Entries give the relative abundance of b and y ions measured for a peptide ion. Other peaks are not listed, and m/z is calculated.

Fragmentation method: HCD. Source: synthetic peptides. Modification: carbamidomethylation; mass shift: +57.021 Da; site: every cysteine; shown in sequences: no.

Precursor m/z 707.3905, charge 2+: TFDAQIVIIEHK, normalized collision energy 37
[147.113, 24.00] = y1
[249.123, 54.00] = b2
[284.172, 100.00] = y2
[364.150, 93.02] = b3
[413.214, 35.01] = y3
[435.187, 18.99] = b4
[526.298, 43.99] = y4
[563.246, 11.00] = b5
[639.382, 37.01] = y5
[676.330, 4.00] = b6
[738.451, 41.99] = y6
[851.535, 24.00] = y7
[979.594, 7.00] = y8
[1050.631, 8.00] = y9
[1165.658, 14.00] = y10

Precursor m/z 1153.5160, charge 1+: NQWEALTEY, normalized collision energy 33
[182.081, 1.00] = y1
[243.109, 100.00] = b2
[311.124, 2.00] = y2
[429.188, 54.00] = b3
[558.231, 37.99] = b4
[629.268, 25.00] = b5
[725.335, 5.00] = y6
[742.352, 6.00] = b6
[843.400, 2.00] = b7

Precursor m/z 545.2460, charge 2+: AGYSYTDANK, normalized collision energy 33
[129.066, 12.00] = b2
[147.113, 13.00] = y1
[261.156, 32.01] = y2
[292.129, 11.00] = b3
[332.193, 33.01] = y3
[356.169, 2.00] = y6^2
[379.161, 8.00] = b4
[447.220, 27.00] = y4
[481.217, 2.00] = y8^2
[548.267, 52.98] = y5
[711.331, 52.98] = y6
[798.363, 100.00] = y7
[961.426, 8.00] = y8
[1018.448, 13.00] = y9

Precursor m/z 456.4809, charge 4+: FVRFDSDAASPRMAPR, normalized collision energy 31
[175.119, 9.00] = y1
[202.126, 2.00] = b3^2
[247.144, 5.00] = b2
[272.172, 4.00] = y2
[333.174, 6.00] = b5^2
[343.209, 2.00] = y3
[364.205, 12.00] = y6^2
[376.690, 2.00] = b6^2
[403.245, 6.00] = b3
[407.721, 33.01] = y7^2
[443.240, 70.02] = y8^2
[474.249, 4.00] = y4
[478.758, 100.00] = y9^2
[526.260, 62.99] = y14^3
[536.272, 47.00] = y10^2
[550.314, 4.00] = b4
[559.283, 93.02] = y15^3
[579.788, 24.00] = y11^2
[665.341, 16.00] = b5
[710.836, 5.00] = y13^2
[752.373, 5.00] = b6
[867.400, 13.00] = b7
[938.437, 2.00] = b8

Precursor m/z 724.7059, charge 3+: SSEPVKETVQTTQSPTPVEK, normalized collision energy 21
[147.113, 6.67] = y1
[175.071, 5.33] = b2
[276.155, 9.33] = y2
[304.114, 10.67] = b3
[335.692, 5.33] = y6^2
[379.208, 5.33] = y7^2
[443.237, 10.67] = y8^2
[472.277, 25.34] = y4
[479.248, 4.00] = b9^2
[493.761, 13.33] = y9^2
[500.235, 5.33] = b5
[543.277, 21.34] = b10^2
[544.285, 16.00] = y10^2
[573.324, 4.00] = y5
[593.801, 22.67] = b11^2
[608.314, 20.00] = y11^2
[628.330, 2.67] = b6
[644.325, 12.00] = b12^2
[670.377, 82.67] = y6
[708.354, 26.66] = b13^2
[751.870, 54.69] = b14^2
[757.409, 100.00] = y7
[836.941, 2.67] = y15^2
[850.921, 8.00] = b16^2
[858.420, 8.00] = b8
[885.468, 54.69] = y8
[886.475, 22.67] = y16^2
[935.002, 36.01] = y17^2
[948.981, 5.33] = b18^2
[957.489, 28.00] = b9
[986.515, 21.34] = y9
[999.523, 2.67] = y18^2
[1013.502, 8.00] = b19^2
[1085.547, 21.34] = b10
[1087.563, 25.34] = y10
[1186.595, 9.33] = b11
[1215.622, 4.00] = y11
[1287.643, 6.67] = b12
[1415.701, 1.33] = b13
[1502.733, 1.33] = b14

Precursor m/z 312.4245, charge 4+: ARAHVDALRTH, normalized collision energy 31
[156.077, 74.02] = y1
[218.624, 34.01] = b4^2
[228.146, 30.00] = b2
[257.124, 15.00] = y2
[263.658, 5.00] = y4^2
[299.183, 50.98] = b3
[316.839, 8.00] = y8^3
[325.672, 42.99] = b6^2
[356.690, 27.00] = y6^2
[361.191, 6.00] = b7^2
[406.225, 7.00] = y7^2
[413.226, 28.00] = y3
[436.242, 100.00] = b4
[526.310, 38.99] = y4
[597.347, 32.01] = y5
[712.374, 50.00] = y6
[811.442, 7.00] = y7